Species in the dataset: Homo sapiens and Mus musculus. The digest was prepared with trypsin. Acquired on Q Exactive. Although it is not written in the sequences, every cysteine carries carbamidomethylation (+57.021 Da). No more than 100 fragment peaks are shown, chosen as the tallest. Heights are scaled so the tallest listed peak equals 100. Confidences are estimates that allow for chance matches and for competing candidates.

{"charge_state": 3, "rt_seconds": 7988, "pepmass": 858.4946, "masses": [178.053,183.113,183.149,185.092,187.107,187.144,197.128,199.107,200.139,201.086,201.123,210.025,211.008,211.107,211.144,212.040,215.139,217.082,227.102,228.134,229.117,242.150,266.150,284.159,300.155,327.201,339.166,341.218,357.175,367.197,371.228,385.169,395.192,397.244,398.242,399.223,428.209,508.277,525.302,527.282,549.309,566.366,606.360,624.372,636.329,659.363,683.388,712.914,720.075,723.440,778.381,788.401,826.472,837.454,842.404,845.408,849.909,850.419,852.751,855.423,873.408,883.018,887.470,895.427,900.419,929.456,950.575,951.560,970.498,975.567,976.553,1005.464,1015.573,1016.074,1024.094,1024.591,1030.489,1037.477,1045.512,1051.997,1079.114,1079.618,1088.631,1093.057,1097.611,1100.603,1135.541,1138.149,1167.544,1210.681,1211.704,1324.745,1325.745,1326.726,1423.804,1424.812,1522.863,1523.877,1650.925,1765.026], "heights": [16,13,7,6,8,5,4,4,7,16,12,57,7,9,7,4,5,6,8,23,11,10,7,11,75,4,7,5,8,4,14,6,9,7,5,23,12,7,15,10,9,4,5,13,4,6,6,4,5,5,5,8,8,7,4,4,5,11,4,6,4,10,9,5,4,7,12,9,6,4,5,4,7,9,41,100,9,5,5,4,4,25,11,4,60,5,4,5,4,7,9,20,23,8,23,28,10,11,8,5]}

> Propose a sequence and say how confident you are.
- VAEVQPSVLQVVNLPLVERPVCK: 0.90

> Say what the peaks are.
266.150 (int. PSV-H2O) | 284.159 (int. PSV) | 300.155 (b3) | 327.201 (int. QVV) | 339.166 (int. EVQ-H2O) | 341.218 (int. VLQ) | 357.175 (int. EVQ) | 371.228 (a4) | 397.244 (int. PSVL) | 399.223 (b4) | 428.209 (int. AEVQ) | 525.302 (int. PSVLQ) | 527.282 (b5) | 549.309 (y9^2) | 624.372 (int. PSVLQV) | 659.363 (y5) | 788.401 (y6) | 887.470 (y7) | 975.567 (y17^2) | 1015.573 (y18-NH3^2) | 1016.074 (y18-NH3^2 isotope) | 1024.094 (y18^2) | 1079.114 (y19-H2O^2) | 1079.618 (y9-H2O) | 1097.611 (y9) | 1210.681 (y10) | 1324.745 (y11) | 1325.745 (y11 isotope) | 1423.804 (y12) | 1424.812 (y12 isotope) | 1522.863 (y13) | 1523.877 (y13 isotope) | 1650.925 (y14)

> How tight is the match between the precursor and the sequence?
The expected m/z is 858.4876, making the error +8.1 ppm.

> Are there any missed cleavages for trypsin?
No missed sites.

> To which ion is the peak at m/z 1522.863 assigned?
Identity of m/z 1522.863: y13 - the last 13 residues (VVNLPLVERPVCK), charge 1+.